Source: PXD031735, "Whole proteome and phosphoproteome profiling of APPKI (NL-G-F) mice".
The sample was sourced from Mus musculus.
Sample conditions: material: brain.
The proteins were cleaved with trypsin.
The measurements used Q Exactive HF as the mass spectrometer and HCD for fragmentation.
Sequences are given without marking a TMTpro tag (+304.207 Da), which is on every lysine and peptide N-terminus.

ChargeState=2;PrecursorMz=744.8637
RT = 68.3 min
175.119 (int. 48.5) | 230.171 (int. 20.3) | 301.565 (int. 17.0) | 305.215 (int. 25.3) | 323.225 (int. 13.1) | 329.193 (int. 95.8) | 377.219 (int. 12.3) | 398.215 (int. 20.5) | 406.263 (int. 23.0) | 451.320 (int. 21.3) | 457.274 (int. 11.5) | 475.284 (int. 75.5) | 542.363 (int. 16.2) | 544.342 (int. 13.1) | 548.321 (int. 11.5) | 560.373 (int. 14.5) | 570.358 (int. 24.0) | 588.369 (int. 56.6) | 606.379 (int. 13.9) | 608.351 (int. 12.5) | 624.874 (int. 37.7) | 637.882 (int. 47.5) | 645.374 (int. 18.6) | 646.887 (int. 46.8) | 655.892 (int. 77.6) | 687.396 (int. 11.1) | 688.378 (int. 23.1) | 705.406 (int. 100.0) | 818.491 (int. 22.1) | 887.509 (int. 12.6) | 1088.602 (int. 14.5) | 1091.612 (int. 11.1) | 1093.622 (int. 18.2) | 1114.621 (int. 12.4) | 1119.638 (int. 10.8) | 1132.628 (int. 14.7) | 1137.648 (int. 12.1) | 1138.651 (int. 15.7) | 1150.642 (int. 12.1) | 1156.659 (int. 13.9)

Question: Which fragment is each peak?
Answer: 175.119 [y1]; 329.193 [y3]; 406.263 [b1]; 398.215 [y4-H3PO4]; 608.351 [y6-H3PO4]; 705.406 [y7-H3PO4]; 818.491 [y8-H3PO4]; 475.284 [b2-H3PO4]; 588.369 [b3-H3PO4]; 305.215 [whole tag]

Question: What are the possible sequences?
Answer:
1. TS[+79.9663]LPPIS[+79.9663]PGR, 98%

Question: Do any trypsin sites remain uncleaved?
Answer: Zero.

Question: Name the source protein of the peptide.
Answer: Disks large homolog 2 (Dlg2, Q91XM9), residues 317 to 326.

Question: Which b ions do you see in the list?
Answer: b1.